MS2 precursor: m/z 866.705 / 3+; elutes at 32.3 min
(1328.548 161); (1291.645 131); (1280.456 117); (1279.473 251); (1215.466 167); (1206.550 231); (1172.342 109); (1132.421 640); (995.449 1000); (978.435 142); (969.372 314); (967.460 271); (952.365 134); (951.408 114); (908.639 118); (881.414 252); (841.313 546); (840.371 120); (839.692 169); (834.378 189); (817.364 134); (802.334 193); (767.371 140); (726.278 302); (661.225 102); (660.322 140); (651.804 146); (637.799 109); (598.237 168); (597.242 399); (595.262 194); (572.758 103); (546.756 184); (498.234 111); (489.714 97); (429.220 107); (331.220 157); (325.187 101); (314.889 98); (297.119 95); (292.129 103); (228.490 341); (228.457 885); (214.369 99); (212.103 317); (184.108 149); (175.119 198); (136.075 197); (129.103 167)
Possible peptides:
1. YRTTSSANNPNLM(ox)YQDEC(triox)DRR (strong)
Chemical formula: C102H160N34O42S2; Matched intensity: 67%; From protein: Probable ATP-dependent RNA helicase DDX17 (DDX17, Q92841); Residues: 567-587; Organism: Homo sapiens; Precursor neutral mass: 2597.093 Da
Ion assignments: 995.45 -> b9; 1132.42 -> y8; 841.31 -> y6; 597.24 -> y4; 212.10 -> NP internal; 969.37 -> y7; 726.28 -> y5; 967.46 -> a9; 881.41 -> b8; 1279.47 -> y9; 1206.55 -> b11; 175.12 -> y1; 136.08 -> imm(Y); 595.26 -> b11-NH3++; 802.33 -> y12++; 546.76 -> b10++; 1215.47 -> y9-CH4SO; 1328.55 -> y10-CH4SO; 331.22 -> y2; 184.11 -> NP-CO internal; 651.80 -> b12-NH3++; 978.44 -> b9-NH3; 767.37 -> b7; 660.32 -> b12++; 498.23 -> b9++; 429.22 -> y3-NH3; 292.13 -> YQ internal; 325.19 -> PNL internal; 489.71 -> b9-NH3++

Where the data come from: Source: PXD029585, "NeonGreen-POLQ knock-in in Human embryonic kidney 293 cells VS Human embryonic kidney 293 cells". Source species: Homo sapiens. Recorded for this sample: strain: HEK-293T; material: nuclear extract; extract: mNeonGreen-Trap immunoprecipitation. Enzyme used for proteolysis: trypsin. Data were collected with HCD fragmentation on Orbitrap Exploris 480.